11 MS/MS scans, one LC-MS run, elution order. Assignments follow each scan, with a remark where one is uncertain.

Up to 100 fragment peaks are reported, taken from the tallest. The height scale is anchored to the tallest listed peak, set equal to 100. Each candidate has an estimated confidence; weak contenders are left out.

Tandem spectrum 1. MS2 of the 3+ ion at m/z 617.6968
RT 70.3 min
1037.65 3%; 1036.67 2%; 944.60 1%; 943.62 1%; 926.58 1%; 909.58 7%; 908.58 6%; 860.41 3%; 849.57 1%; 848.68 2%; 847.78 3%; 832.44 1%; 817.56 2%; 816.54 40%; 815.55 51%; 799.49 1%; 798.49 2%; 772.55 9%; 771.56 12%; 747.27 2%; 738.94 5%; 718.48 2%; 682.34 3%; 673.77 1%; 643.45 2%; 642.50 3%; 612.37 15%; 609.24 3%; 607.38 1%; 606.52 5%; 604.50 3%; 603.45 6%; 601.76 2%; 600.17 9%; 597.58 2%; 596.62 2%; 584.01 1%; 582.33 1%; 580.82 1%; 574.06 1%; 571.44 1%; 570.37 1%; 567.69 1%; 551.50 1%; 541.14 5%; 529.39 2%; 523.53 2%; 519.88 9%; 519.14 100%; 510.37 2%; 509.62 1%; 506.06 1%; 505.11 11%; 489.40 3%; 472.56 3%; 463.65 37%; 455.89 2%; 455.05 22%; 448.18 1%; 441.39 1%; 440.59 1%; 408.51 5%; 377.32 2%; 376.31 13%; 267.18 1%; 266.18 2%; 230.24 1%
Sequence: (tmt)-SLVLEHQPDNIK(tmt), very high, 99%
Share of listed intensity explained: 50%; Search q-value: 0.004; Neutral mass: 1850.069 Da; Cleavage: one end was not made by the enzyme
Interpreted peaks: 376.31 is y1; 377.32 is y1 isotope; 455.05 is b6^2+; 489.40 is y2; 519.14 is b7^2+; 529.39 is b3; 603.45 is y3; 604.50 is y3 isotope; 642.50 is b4; 718.48 is y4; 771.56 is b5; 815.55 is y5; 908.58 is b6; 943.62 is y6; 1036.67 is b7

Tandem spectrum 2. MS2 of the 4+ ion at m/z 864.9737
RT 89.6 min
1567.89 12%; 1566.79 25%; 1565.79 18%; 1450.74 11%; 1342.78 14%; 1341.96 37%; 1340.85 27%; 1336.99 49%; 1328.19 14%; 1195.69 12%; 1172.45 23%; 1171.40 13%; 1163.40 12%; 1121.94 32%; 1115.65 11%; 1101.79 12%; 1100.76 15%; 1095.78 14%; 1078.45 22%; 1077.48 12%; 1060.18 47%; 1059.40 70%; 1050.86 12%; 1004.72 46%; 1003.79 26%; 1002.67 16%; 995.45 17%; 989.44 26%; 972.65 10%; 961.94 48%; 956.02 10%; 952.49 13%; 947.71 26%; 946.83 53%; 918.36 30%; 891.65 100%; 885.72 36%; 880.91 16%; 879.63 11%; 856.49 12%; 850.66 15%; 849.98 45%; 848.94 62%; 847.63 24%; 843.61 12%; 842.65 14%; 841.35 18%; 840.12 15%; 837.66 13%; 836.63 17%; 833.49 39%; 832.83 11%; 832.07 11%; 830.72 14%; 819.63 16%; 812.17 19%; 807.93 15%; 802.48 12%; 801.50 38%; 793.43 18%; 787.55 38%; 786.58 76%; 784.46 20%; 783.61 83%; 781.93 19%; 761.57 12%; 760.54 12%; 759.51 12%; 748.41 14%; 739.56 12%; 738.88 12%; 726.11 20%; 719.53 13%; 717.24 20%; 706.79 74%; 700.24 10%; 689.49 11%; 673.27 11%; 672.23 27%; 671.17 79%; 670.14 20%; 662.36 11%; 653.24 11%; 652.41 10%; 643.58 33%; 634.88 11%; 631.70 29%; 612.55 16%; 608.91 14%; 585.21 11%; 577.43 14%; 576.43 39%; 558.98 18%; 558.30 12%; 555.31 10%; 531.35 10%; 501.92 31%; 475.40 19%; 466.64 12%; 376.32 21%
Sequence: (tmt)-RSEAEEAITSFN(deam)GHK(tmt)PPGSSEPITVK(tmt), high, 85%; else (tmt)-RSEAEEAITSFNGHK(tmt)PPGSSEPITVK(tmt) as its M+1 isotope, very low, 5%
Share of listed intensity explained: 34%; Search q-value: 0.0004; Neutral mass: 3455.866 Da
Interpreted peaks, taking the likeliest candidate: 376.32 is y1; 475.40 is y2; 501.92 is b7^2+ or y7^2+; 558.30 is b8^2+ or y3-H2O; 576.43 is y3; 577.43 is y3 isotope; 608.91 is b9^2+; 652.41 is b10^2+; 671.17 is y11^2+; 689.49 is y4; 706.79 is b15^3+; 726.11 is b11^2+; 783.61 is b12^2+; 786.58 is y5; 787.55 is y5 isotope; 812.17 is b13^2+; 918.36 is y13^2+; 946.83 is y14^2+; 1002.67 is y7 or b7; 1059.40 is b15^2+; 1115.65 is b8; 1340.85 is y11; 1450.74 is b11; 1565.79 is b12

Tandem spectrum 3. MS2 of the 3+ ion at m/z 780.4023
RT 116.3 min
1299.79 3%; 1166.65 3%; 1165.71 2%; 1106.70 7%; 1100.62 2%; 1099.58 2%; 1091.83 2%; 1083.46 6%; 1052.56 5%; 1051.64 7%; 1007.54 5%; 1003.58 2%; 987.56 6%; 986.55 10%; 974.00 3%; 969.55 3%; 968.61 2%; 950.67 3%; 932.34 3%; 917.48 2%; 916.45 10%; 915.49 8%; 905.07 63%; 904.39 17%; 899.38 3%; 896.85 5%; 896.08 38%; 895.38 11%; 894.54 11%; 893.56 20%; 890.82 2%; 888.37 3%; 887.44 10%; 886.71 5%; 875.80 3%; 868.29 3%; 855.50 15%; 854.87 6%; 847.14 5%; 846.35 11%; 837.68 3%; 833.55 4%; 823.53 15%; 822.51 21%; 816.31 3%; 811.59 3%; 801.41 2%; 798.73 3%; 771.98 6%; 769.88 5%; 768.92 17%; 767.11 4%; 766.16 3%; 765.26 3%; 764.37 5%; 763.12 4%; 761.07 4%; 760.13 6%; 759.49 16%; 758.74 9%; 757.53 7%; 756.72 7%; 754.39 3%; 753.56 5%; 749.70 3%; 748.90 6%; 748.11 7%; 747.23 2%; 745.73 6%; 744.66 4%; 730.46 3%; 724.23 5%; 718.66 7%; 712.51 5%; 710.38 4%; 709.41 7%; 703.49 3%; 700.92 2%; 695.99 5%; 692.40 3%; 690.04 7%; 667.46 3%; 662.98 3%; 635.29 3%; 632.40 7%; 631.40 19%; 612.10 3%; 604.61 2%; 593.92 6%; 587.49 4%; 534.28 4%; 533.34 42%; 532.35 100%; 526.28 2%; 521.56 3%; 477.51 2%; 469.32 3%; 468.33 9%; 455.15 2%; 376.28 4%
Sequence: (tmt)-ATGSYIAGTNGNSN(deam)GLVPM(ox)LR, high, 85%
Share of listed intensity explained: 39%; Neutral mass: 2338.185 Da
Interpreted peaks: 532.35 is y4; 533.34 is y4 isotope; 631.40 is y5; 632.40 is y5 isotope; 709.41 is b5; 759.49 is y15^2+; 801.41 is y7; 822.51 is b6; 893.56 is b7; 894.54 is b7 isotope; 904.39 is b17^2+; 916.45 is y8; 917.48 is y8 isotope; 969.55 is y19^2+; 986.55 is y9-NH3; 987.56 is y9-NH3 isotope; 1003.58 is y9; 1051.64 is b9; 1052.56 is b9 isotope; 1165.71 is b10

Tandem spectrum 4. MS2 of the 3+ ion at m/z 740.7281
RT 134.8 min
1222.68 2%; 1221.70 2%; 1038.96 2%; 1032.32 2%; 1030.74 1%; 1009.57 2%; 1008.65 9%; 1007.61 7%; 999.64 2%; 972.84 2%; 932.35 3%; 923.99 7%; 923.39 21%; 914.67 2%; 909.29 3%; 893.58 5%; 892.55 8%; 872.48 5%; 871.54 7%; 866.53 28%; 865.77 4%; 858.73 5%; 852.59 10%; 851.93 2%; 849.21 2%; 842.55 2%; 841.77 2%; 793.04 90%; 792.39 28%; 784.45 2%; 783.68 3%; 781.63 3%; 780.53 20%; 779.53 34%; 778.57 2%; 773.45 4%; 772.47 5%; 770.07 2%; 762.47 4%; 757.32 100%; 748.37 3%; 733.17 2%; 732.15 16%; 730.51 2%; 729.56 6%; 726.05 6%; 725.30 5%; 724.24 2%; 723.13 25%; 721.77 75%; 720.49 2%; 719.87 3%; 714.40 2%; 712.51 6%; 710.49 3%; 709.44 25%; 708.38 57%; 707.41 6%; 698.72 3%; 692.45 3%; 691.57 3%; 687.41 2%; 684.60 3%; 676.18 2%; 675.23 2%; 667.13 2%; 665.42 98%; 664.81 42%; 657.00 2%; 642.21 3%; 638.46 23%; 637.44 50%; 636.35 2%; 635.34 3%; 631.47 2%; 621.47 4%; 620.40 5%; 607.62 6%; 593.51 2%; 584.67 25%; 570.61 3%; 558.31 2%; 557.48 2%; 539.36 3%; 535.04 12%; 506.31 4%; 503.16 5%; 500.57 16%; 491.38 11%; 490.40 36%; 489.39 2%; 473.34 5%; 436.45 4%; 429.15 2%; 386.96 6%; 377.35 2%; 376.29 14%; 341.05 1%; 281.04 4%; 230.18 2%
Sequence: (tmt)-FEEHVQS(fo)VDIAAFNK(tmt), high, 90%
Share of listed intensity explained: 55%; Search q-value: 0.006; Neutral mass: 2219.162 Da
Interpreted peaks: 376.29 is y1; 473.34 is y2-NH3; 490.40 is y2; 491.38 is y2 isotope; 500.57 is b6^2+; 506.31 is b2; 620.40 is y3-NH3; 635.34 is b3; 637.44 is y3; 638.46 is y3 isotope; 664.81 is b9^2+; 708.38 is y4; 709.44 is y4 isotope; 721.77 is b10^2+; 757.32 is b11^2+; 762.47 is y5-NH3; 772.47 is b4; 779.53 is y5; 780.53 is y5 isotope; 792.39 is b12^2+; 871.54 is b5; 872.48 is b5 isotope; 892.55 is y6; 893.58 is y6 isotope; 923.39 is b14^2+; 1007.61 is y7; 1221.70 is y9

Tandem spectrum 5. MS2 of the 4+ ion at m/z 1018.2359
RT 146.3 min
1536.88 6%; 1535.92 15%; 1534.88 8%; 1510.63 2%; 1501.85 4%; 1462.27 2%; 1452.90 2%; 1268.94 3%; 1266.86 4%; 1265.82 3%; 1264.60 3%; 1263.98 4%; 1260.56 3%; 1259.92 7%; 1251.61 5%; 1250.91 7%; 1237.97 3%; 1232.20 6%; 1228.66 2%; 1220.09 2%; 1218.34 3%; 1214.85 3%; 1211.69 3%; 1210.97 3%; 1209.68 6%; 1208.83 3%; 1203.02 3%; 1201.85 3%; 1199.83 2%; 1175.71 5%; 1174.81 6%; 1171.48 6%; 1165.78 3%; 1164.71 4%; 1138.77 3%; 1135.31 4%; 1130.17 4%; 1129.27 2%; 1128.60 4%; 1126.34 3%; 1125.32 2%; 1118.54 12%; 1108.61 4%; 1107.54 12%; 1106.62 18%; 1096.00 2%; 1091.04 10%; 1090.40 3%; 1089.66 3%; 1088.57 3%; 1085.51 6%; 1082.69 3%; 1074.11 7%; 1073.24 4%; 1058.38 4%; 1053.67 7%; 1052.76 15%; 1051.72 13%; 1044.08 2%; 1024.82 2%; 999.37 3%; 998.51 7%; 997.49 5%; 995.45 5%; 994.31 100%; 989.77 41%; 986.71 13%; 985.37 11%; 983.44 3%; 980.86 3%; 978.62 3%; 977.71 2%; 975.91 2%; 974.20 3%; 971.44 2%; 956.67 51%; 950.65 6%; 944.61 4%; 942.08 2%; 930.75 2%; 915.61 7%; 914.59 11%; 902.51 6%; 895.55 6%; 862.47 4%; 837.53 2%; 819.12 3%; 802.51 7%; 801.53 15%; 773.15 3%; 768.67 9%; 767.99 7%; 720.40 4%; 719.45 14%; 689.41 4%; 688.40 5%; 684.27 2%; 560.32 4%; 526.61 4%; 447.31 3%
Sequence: (tmt)-TVSSDGC(cam)STPS(ph)REEGGC(cam)SLASTPATTLHLLQLSGQR, very low, 20%; else (tmt)-TVSSDGC(cam)S(ph)TPSREEGGC(cam)SLASTPATTLHLLQLSGQR, very low, 20%; else (tmt)-TVSSDGC(cam)ST(ph)PSREEGGC(cam)SLASTPATTLHLLQLSGQR, very low, 15%; else (tmt)-TVSS(ph)DGC(cam)STPSREEGGC(cam)SLASTPATTLHLLQLSGQR, very low, 10%
Neutral mass: 4068.914 Da
Interpreted peaks, taking the likeliest candidate: 447.31 is y4; 560.32 is y5; 688.40 is y6; 719.45 is b5; 720.40 is b5 isotope; 801.53 is y7; 802.51 is y7 isotope; 914.59 is y8; 915.61 is y8 isotope; 989.77 is b17-H3PO4^2+; 1051.72 is y9; 1052.76 is b28^3+; 1164.71 is y10; 1165.78 is y10 isotope; 1265.82 is y11; 1534.88 is y14

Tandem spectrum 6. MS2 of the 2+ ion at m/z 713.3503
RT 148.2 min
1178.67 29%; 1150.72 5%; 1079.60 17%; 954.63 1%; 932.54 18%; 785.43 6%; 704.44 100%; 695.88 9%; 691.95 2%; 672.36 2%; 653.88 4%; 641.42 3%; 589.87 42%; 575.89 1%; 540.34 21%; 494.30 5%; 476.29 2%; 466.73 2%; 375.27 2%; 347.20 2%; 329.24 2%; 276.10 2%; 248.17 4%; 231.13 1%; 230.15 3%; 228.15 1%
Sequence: (tmt)-M(ox)SSYAFFVQT, high, 90%
Share of listed intensity explained: 68%; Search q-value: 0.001; Neutral mass: 1424.686 Da; Cleavage: one end was not made by the enzyme
Interpreted peaks: 230.15 is y2-H2O; 248.17 is y2; 329.24 is y3-H2O; 347.20 is y3; 476.29 is y4-H2O; 494.30 is y4; 641.42 is y5; 704.44 is p-H2O^2+; 785.43 is b5; 932.54 is b6; 1079.60 is b7; 1150.72 is a8; 1178.67 is b8

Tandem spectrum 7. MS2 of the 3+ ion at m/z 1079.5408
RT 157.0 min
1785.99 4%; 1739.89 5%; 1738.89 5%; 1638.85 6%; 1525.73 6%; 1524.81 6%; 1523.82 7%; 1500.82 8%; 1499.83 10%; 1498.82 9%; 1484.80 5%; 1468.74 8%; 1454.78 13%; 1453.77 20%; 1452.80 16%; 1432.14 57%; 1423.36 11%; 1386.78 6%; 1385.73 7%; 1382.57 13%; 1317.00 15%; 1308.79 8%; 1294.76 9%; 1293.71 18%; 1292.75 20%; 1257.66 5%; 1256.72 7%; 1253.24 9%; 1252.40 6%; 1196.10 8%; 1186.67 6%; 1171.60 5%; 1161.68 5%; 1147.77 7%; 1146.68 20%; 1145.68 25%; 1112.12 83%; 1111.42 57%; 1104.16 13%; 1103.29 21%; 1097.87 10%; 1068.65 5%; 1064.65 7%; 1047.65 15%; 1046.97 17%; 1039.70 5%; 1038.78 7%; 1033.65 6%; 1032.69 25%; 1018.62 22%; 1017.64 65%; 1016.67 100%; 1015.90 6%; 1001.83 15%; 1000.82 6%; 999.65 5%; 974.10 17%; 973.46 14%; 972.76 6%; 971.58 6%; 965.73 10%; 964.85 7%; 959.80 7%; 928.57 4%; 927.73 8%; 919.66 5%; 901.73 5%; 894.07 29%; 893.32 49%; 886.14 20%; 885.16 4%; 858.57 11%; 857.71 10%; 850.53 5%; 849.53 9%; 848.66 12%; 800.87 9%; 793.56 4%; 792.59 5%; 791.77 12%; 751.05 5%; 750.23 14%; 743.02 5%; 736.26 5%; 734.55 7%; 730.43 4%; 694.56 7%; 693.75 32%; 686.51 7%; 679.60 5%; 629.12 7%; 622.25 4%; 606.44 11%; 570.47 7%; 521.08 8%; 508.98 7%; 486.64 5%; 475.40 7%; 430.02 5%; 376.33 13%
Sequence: (tmt)-AYHEQLS(fo)VAEITNAC(cam)FEPANQMVK(tmt), high, 85%
Share of listed intensity explained: 49%; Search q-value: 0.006; Neutral mass: 3235.601 Da
Interpreted peaks: 376.33 is y1; 430.02 is b5^2+; 475.40 is y2; 508.98 is y7^2+; 606.44 is y3; 629.12 is b9^2+; 693.75 is b10^2+; 730.43 is b4; 734.55 is y4; 750.23 is b11^2+; 800.87 is b12^2+; 848.66 is y5 or b13-H2O^2+; 857.71 is b13^2+; 858.57 is b5; 893.32 is b14^2+; 919.66 is y6; 971.58 is b6; 973.46 is b15^2+; 999.65 is y7-NH3; 1016.67 is y7; 1017.64 is y7 isotope; 1046.97 is b16^2+; 1068.65 is b7-H2O; 1111.42 is b17^2+; 1145.68 is y8; 1146.68 is y8 isotope; 1252.40 is b20^2+; 1256.72 is b9; 1257.66 is b9 isotope; 1292.75 is y9; 1293.71 is y9 isotope; 1385.73 is b10; 1386.78 is b10 isotope; 1452.80 is y10; 1468.74 is y23^2+; 1498.82 is b11; 1499.83 is b11 isotope; 1523.82 is y11; 1524.81 is y11 isotope; 1738.89 is y13; 1739.89 is y13 isotope

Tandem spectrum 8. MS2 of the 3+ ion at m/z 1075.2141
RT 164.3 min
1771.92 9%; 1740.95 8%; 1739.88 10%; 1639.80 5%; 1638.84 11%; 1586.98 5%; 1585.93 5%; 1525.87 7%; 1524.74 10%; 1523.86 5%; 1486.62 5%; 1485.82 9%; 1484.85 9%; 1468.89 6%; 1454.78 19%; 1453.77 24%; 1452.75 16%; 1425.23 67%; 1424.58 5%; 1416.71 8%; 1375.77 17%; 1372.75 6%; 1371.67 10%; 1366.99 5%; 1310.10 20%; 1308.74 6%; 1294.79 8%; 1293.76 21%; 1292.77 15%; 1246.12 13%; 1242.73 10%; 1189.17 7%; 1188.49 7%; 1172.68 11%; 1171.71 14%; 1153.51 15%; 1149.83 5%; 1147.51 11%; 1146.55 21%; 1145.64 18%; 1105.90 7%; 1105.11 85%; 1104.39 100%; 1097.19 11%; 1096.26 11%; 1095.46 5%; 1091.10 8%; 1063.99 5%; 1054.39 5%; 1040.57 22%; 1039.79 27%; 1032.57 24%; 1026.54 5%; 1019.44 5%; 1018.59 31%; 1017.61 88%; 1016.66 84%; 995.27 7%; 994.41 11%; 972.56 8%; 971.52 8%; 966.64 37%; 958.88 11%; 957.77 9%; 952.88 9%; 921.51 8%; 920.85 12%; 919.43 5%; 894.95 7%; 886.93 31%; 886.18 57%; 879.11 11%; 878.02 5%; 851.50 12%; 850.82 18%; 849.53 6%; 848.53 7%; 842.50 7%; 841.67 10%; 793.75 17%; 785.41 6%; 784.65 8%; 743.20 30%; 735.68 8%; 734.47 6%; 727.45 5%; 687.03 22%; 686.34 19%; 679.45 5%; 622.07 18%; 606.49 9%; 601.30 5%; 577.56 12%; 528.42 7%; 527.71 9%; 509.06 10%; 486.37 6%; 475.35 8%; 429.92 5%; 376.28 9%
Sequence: (tmt)-AYHEQLTVAEITN(deam)AC(cam)FEPANQMVK(tmt), moderate, 80%
Neutral mass: 3222.620 Da
Interpreted peaks: 376.28 is y1; 429.92 is b5^2+; 475.35 is y2; 486.37 is b6^2+; 509.06 is y7^2+; 601.30 is b3; 606.49 is y3; 622.07 is b9^2+; 686.34 is b10^2+; 734.47 is y4; 743.20 is b11^2+; 793.75 is b12^2+; 848.53 is y5; 850.82 is b13^2+; 886.18 is b14^2+; 919.43 is y6; 920.85 is y22^3+; 966.64 is b15^2+; 971.52 is b6; 1016.66 is y7; 1104.39 is b17^2+; 1145.64 is y8; 1153.51 is b18^2+ or b8-H2O; 1171.71 is b8; 1172.68 is b8 isotope; 1188.49 is b19^2+; 1242.73 is b9; 1292.77 is y9; 1310.10 is b21^2+; 1371.67 is b10; 1372.75 is b10 isotope; 1424.58 is b23^2+; 1452.75 is y10; 1484.85 is b11; 1485.82 is b11 isotope; 1523.86 is y11; 1585.93 is b12; 1586.98 is b12 isotope; 1638.84 is y12; 1639.80 is y12 isotope; 1739.88 is y13; 1740.95 is y13 isotope; 1771.92 is b14

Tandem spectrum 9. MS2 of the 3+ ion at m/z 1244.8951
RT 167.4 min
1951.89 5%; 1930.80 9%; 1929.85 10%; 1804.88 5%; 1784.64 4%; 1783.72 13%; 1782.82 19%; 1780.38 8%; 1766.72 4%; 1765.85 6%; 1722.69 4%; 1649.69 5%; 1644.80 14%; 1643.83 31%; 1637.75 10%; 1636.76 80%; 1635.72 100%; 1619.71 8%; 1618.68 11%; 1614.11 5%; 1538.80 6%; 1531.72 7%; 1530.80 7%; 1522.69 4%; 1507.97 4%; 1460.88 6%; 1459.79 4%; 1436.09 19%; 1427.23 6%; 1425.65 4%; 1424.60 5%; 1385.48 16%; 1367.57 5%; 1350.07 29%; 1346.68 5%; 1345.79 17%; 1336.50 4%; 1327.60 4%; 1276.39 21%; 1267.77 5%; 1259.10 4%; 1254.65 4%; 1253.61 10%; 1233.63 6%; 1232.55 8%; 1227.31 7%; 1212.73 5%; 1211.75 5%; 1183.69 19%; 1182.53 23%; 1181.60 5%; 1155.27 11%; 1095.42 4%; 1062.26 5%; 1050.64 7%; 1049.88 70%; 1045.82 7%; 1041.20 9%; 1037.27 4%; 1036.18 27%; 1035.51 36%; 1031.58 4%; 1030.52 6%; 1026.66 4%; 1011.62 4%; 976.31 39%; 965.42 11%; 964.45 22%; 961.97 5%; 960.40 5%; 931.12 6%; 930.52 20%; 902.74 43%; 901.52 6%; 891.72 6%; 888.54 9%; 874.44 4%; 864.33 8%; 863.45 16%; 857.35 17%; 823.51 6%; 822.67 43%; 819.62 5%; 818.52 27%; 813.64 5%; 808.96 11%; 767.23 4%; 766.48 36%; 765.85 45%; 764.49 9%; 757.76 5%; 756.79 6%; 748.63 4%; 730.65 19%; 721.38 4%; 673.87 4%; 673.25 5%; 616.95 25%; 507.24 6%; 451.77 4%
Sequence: (tmt)-QTFTGHESDINAIC(cam)FFPNGNAFATGSDD(-h2o)ATC(cam)R, very low, 35%; else (tmt)-QTFTGHESDINAIC(cam)FFPNGNAFATGSD(-h2o)DATC(cam)R, very low, 30%; else (tmt)-QTFTGHESDINAIC(cam)FFPNGNAFATGS(-h2o)DDATC(cam)R, very low, 20%
Neutral mass: 3731.663 Da
Interpreted peaks, taking the likeliest candidate: 507.24 is y4; 616.95 is b9^2+; 730.65 is b11^2+; 764.49 is b5; 765.85 is b12^2+; 818.52 is y16^2+; 822.67 is b13^2+; 863.45 is y8; 864.33 is y8 isotope; 901.52 is b6; 902.74 is b14^2+; 964.45 is y9; 976.31 is b15^2+; 1030.52 is b7; 1031.58 is b7 isotope; 1035.51 is y10; 1049.88 is b16^2+; 1155.27 is b18^2+; 1182.53 is y11; 1232.55 is b9; 1233.63 is b9 isotope; 1253.61 is y12; 1254.65 is y12 isotope; 1276.39 is b21^2+; 1345.79 is b10; 1346.68 is b10 isotope; 1350.07 is b22^2+; 1367.57 is y13; 1385.48 is b23^2+; 1424.60 is y14; 1425.65 is y14 isotope; 1436.09 is b24^2+; 1459.79 is b11; 1507.97 is b26^2+; 1530.80 is b12; 1531.72 is b12 isotope; 1538.80 is y15; 1618.68 is y16-NH3; 1619.71 is y16-NH3 isotope; 1635.72 is y16; 1636.76 is y16 isotope; 1643.83 is b13; 1644.80 is b13 isotope; 1782.82 is y17; 1783.72 is y17 isotope; 1929.85 is y18; 1930.80 is y18 isotope

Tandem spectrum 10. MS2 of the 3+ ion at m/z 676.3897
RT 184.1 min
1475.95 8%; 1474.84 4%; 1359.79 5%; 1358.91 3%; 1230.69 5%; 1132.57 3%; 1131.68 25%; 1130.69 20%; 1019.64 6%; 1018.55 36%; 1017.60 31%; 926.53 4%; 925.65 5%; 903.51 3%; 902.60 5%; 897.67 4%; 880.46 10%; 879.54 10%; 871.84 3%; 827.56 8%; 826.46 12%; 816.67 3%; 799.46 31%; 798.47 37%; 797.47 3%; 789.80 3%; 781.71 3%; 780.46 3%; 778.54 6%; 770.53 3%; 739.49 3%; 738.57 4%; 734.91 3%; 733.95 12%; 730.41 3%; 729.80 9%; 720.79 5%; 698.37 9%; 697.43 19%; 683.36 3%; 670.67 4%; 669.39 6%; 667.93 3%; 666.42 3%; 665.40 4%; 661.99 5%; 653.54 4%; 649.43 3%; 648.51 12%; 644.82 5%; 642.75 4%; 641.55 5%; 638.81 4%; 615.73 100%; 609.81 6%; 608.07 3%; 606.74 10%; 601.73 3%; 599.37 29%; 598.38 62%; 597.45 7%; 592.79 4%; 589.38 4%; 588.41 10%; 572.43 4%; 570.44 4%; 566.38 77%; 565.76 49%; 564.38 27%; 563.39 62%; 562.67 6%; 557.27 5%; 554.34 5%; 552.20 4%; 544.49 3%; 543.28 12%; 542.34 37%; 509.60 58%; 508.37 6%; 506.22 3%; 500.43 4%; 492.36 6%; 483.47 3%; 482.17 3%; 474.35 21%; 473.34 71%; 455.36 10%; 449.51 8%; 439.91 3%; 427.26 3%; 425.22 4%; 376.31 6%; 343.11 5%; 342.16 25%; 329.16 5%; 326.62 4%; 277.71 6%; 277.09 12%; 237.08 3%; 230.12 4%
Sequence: (tmt)-VYALPEDLVEVN(-nh3)PK(tmt), moderate, 75%
Neutral mass: 2026.147 Da
Interpreted peaks: 376.31 is y1; 449.51 is y6^2+; 455.36 is y2-H2O; 473.34 is y2; 492.36 is b2; 509.60 is b7^2+; 563.39 is b3 or y8^2+; 565.76 is b8^2+; 570.44 is y3; 615.73 is b9^2+; 648.51 is a4; 669.39 is y4; 729.80 is b11^2+; 780.46 is y5-H2O; 798.47 is y5; 826.46 is b13^2+; 879.54 is y6-H2O; 880.46 is y6-NH3; 897.67 is y6; 902.60 is b6; 903.51 is b6 isotope; 1017.60 is b7; 1130.69 is b8; 1358.91 is b10

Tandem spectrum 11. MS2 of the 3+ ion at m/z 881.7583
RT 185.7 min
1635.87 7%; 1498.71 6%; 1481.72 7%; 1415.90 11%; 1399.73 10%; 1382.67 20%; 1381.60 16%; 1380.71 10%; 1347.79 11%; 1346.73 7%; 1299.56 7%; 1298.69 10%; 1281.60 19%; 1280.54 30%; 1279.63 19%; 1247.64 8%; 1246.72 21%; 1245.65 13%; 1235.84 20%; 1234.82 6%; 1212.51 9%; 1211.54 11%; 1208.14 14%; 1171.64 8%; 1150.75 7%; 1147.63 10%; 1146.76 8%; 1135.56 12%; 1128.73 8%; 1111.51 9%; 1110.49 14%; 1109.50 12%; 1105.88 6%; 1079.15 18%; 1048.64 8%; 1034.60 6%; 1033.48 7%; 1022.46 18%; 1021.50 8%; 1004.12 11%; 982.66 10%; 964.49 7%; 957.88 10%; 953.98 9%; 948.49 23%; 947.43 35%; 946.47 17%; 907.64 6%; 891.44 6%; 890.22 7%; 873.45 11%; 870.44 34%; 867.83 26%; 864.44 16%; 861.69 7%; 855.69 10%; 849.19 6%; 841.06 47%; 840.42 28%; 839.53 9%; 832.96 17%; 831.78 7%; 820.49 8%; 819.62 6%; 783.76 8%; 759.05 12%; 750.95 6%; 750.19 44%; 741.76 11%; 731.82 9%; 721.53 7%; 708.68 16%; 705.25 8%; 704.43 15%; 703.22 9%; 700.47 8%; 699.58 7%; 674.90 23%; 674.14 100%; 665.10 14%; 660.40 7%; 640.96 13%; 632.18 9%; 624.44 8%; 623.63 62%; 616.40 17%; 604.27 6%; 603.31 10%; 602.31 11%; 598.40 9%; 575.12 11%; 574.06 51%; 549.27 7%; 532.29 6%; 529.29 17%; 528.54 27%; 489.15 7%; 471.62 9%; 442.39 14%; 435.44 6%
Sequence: (tmt)-LVSSPC(cam)C(cam)IVTS(-h2o)TYGWTANMER, moderate, 75%; else (tmt)-LVSSPC(cam)C(cam)IVT(-h2o)STYGWTANMER, very low, 5%; else (tmt)-LVSSPC(cam)C(cam)IVTST(-h2o)YGWTANMER, very low, 5%
Neutral mass: 2642.253 Da
Interpreted peaks, taking the likeliest candidate: 442.39 is b2; 529.29 is b3; 532.29 is y4-NH3; 549.27 is y4; 574.06 is b8^2+; 598.40 is b4-H2O; 602.31 is y5-H2O; 616.40 is b4; 623.63 is b9^2+; 674.14 is b10^2+; 708.68 is b11^2+; 721.53 is y6; 750.19 is b12-H2O^2+; 759.05 is b12^2+; 840.42 is b13^2+; 873.45 is b6; 946.47 is y8-H2O; 947.43 is y8-NH3; 948.49 is y8-NH3 isotope; 964.49 is y8; 1033.48 is b7; 1034.60 is b7 isotope; 1109.50 is y9-H2O; 1110.49 is y9-NH3; 1111.51 is y9-NH3 isotope; 1146.76 is b8; 1245.65 is b9; 1280.54 is y11-NH3; 1281.60 is y11-NH3 isotope; 1346.73 is b10; 1415.90 is b11; 1498.71 is b12-H2O

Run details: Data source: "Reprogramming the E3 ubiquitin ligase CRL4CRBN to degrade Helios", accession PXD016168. The biological source of the sample is Homo sapiens. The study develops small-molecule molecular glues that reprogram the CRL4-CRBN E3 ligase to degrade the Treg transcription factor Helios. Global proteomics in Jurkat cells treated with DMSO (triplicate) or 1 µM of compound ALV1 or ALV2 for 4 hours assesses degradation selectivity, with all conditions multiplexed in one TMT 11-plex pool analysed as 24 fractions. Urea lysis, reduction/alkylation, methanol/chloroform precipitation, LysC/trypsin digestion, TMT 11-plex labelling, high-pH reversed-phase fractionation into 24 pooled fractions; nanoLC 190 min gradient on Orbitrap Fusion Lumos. Sample details: run type: fraction series; strain: Jurkat; material: cells; health: T-cell acute lymphoblastic leukemia cell line; time: 4 hours; tmt channels: vehicle (DMSO) x3, ALV1 1 µM, ALV2 1 µM; fraction: 22. The peptides result from digestion with trypsin. Fragment spectra were generated by CID and measured on Orbitrap Fusion Lumos. Fragment m/z values are accurate only to about 0.5.